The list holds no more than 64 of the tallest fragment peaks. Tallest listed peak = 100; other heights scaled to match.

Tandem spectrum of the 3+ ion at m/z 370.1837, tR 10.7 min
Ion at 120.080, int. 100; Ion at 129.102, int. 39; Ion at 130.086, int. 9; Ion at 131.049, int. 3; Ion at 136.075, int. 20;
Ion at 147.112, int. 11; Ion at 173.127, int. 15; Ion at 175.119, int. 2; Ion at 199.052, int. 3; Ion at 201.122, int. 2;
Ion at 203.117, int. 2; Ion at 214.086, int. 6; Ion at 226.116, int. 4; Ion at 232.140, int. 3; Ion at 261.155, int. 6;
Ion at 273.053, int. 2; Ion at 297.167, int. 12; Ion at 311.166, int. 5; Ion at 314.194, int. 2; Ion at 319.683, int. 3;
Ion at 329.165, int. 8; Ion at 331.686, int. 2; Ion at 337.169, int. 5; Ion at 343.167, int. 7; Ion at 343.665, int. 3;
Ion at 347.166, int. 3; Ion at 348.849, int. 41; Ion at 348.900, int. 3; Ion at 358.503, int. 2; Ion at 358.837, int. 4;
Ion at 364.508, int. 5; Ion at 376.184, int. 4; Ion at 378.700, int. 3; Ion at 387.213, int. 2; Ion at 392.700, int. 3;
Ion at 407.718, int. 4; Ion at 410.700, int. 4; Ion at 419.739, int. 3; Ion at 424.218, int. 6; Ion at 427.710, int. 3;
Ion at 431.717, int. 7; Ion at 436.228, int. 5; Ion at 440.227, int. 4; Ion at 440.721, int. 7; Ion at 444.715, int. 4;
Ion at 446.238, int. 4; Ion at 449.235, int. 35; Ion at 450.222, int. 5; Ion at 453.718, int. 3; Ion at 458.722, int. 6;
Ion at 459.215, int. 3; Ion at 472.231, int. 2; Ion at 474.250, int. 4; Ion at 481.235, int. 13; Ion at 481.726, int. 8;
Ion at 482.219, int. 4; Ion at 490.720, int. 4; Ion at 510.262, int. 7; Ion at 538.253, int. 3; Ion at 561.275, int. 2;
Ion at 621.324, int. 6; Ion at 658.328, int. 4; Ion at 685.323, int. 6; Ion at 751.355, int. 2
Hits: {"FM(ox)RPHYNK": 0.99}
PTMs: oxidation on M2; Formula: C50H73N15O12S; Mass error: +0.8 ppm; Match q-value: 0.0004; Protein: 26S proteasome non-ATPase regulatory subunit 2 (rpn-1, Q9GZH5); Residues: 86-93; Precursor neutral mass: 1107.529 Da; Stretches of unproven order: none
Fragment annotation: 120.080 -> immonium F, 129.102 -> y1-H2O, 130.086 -> y1-NH3, 136.075 -> immonium Y, 147.112 -> y1, 261.155 -> y2, 343.167 -> b5(2+), 348.849 -> precursor-CH4SO(3+), 364.508 -> precursor-NH3(3+), 387.213 -> b3-CH4SO, 407.718 -> y6(2+), 424.218 -> y3, 449.235 -> y7-CH4SO(2+), 481.235 -> y7(2+), 538.253 -> internal M(ox)RPH, 561.275 -> y4, 621.324 -> b5-CH4SO, 658.328 -> y5, 685.323 -> b5

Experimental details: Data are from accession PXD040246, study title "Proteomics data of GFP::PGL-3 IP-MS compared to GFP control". The material is from Caenorhabditis elegans. Proteolysis: trypsin. MS instrument: Orbitrap Exploris 480 | fragmentation: HCD.